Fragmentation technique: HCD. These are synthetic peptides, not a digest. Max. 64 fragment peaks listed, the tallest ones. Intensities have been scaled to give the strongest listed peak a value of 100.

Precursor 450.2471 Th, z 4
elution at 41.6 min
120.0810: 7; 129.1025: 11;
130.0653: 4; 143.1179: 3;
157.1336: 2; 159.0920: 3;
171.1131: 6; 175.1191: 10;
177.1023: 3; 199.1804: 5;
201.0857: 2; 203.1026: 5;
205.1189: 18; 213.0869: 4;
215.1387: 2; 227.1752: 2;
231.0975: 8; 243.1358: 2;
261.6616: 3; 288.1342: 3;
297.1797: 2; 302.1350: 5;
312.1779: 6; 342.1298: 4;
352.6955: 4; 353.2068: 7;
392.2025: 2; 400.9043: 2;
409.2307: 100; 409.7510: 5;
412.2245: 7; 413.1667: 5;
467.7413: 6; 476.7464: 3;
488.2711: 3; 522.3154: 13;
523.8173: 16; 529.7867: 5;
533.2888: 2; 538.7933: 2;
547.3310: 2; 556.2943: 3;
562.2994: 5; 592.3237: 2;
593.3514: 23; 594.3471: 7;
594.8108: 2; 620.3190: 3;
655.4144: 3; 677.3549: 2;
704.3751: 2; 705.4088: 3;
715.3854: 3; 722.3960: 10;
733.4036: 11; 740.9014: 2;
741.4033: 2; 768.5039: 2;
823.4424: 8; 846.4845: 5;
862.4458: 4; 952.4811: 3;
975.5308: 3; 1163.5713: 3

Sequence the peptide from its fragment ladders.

From precursor m/z 450.2471 and charge 4+, the neutral mass comes to 1796.959 Da.

The y ions, taken from the C-terminus, build up from water plus a proton (19.018):
y1 175.1191: +156.1013 = R
y2 312.1779: +137.0588 = H
y3 409.2307: +97.0528 = P
y4 522.3154: +113.0847 = L/I
y5 593.3514: +71.0360 = A
y6 722.3960: +129.0446 = E
y7 823.4424: +101.0464 = T
y8 952.4811: +129.0387 = E
Delta mass, final y ion to intact peptide (MH+): 845.49 = a gap that this step does not resolve

The b series is read from the N-terminus and starts from a proton (1.007):
b2 171.1131: +170.1058 = a gap that fits A + V, or G + L/I (order open)
b(n) 733.4036: +562.2905 = a gap that this step does not resolve
b(n) 846.4845: +113.0809 = L/I
b(n) 975.5308: +129.0463 = E

Together the steps give [gap 170.1058][gap 562.2905]LETEALPHR, with each open stretch written as its mass. I and L are not distinguished.

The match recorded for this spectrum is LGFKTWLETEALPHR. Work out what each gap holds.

- LG: calculated 170.106, observed 170.1058
- FKTW: calculated 562.290, observed 562.2905
The whole peptide comes to 1796.957 Da, against 1796.959 measured.

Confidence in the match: very high
Fragment annotation:
m/z 120.0810: imm F
m/z 143.1179: a2+
m/z 159.0920: imm W
m/z 171.1131: b2+
m/z 175.1191: y1+
m/z 201.0857: int(EA)
m/z 203.1026: int(ET-CO)
m/z 205.1189: y3++
m/z 213.0869: int(ET-H2O)
m/z 215.1387: int(LE-CO)
m/z 231.0975: int(ET)
m/z 243.1358: int(LE)
m/z 261.6616: y4++
m/z 288.1342: int(TW)
m/z 297.1797: y5++
m/z 302.1350: int(TEA)
m/z 312.1779: y2+
m/z 352.6955: y6-H2O++
m/z 392.2025: y3-NH3+
m/z 409.2307: y3+
m/z 412.2245: y7++
m/z 467.7413: y8-H2O++
m/z 476.7464: y8++
m/z 488.2711: b8++
m/z 522.3154: y4+
m/z 529.7867: b9-H2O++
m/z 533.2888: y9++
m/z 538.7933: b9++
m/z 562.2994: y14+++
m/z 593.3514: y5+
m/z 705.4088: a6+
m/z 722.3960: y6+
m/z 733.4036: b6+
m/z 740.9014: y12++
m/z 741.4033: y12++ 13C
m/z 823.4424: y7+
m/z 846.4845: b7+
m/z 952.4811: y8+
m/z 975.5308: b8+